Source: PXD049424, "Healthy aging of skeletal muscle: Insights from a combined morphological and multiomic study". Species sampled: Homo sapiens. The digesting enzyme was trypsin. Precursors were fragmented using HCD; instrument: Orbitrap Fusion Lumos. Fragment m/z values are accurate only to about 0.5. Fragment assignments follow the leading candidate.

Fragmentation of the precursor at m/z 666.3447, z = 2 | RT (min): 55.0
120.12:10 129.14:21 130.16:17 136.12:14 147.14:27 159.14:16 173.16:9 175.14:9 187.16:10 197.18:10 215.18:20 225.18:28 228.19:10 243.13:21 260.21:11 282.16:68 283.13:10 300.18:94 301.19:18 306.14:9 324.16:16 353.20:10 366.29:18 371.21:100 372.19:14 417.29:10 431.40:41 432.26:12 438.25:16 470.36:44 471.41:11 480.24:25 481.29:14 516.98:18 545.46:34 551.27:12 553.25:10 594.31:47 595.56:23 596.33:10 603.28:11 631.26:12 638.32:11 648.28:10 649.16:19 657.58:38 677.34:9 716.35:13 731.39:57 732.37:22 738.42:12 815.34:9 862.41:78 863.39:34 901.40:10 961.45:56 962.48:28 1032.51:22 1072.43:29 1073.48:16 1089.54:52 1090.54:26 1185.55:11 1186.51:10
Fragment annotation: 371.21 b4+ | 300.18 b3+ | 862.41 y7+ | 282.16 b3-H2O+ | 731.39 y6+ | 961.45 y8+ | 1089.54 y10+ | 594.31 y5+ | 470.36 b5+ | 431.40 y4+ | 657.58 precursor-H2O++ | 545.46 y10++ | 863.39 y7+ 13C | 1072.43 b10+ | 962.48 y8+ 13C | 225.18 b2-H2O+ | 147.14 y1+ | 1090.54 y10+ 13C | 732.37 y6+ 13C | 1032.51 y9+ | 243.13 b2+ | 129.14 y1-H2O+ | 215.18 a2+ | 366.29 y6++ | 516.98 y9++ | 1073.48 b10+ 13C | 372.19 b4+ 13C | 136.12 Imm-Y | 738.42 b7+ | 432.26 y4+ 13C | 471.41 b5+ 13C | 260.21 y2+ | 1185.55 b11+ | 901.40 b8+ | 1186.51 b11+ 13C | 353.20 b4-H2O+
Candidate sequences:
1. [+27.9949]-LTGAVMHYGNLK (prob. 90%)
Theoretical neutral mass: 1330.6704 Da; Matched intensity: 76%; Bonds covered: 9 of 11; From protein: Myosin-2 (MYH2, Q9UKX2); Position in protein: 355-366; Protein's organism: Homo sapiens; Order not shown by the fragments: L1-T2, G9-N10